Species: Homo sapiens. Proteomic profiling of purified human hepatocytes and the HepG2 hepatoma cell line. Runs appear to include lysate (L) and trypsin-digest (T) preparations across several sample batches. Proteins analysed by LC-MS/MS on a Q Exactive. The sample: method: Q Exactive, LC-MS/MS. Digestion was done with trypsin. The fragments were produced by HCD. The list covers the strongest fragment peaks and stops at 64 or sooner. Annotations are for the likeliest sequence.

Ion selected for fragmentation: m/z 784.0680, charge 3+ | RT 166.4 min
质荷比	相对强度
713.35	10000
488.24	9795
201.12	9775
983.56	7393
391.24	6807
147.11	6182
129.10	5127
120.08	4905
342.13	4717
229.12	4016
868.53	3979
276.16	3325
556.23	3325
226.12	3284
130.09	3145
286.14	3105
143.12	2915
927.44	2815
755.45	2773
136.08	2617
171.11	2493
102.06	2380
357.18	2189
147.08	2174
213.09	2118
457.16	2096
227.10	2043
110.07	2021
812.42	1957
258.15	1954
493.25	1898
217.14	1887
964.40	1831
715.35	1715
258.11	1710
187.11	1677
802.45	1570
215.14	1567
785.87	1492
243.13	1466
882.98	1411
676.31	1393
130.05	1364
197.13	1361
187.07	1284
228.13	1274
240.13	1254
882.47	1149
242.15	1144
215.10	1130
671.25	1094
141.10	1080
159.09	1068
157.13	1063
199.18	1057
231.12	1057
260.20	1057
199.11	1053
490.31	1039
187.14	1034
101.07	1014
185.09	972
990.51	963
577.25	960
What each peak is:
m/z 147.11: y1 +K
m/z 276.16: y2 +E
m/z 488.24: y4 +PD
m/z 713.35: y6 +PQ
m/z 357.18: y6++
m/z 812.42: y7 +V
m/z 927.44: y8 +D
m/z 229.12: b2 +DL
m/z 286.14: b3 +G
m/z 755.45: b7
m/z 868.53: b8 +L
m/z 983.56: b9 +D
m/z 129.10: y1-H2O
m/z 130.09: y1-NH3
m/z 201.12: a2
m/z 258.15: a3
m/z 143.12: int(LG-CO)
m/z 171.11: int(LG)
m/z 185.09: int(DP-CO)
m/z 187.11: int(DV-CO)
m/z 197.13: int(VP)
m/z 199.11: int(PE-CO)
m/z 213.09: int(DP)
m/z 215.10: int(DV)
m/z 226.12: int(PQ)
m/z 227.10: int(PE)
m/z 342.13: int(DPE)
m/z 457.16: int(DPED)
m/z 556.23: int(PEDVD)
m/z 101.07: imm(Q)
m/z 102.06: imm(E)
Best match: DLGVTRLLDPEDVDVPQPDEK (confidence 99%)
Elemental formula: C101H164N26O38
Calculated monoisotopic mass: 2349.1700 Da
Error: +5.2 ppm
Protein: Plectin (PLEC, Q15149)
Location: 366-386
Neutral mass: 2349.182 Da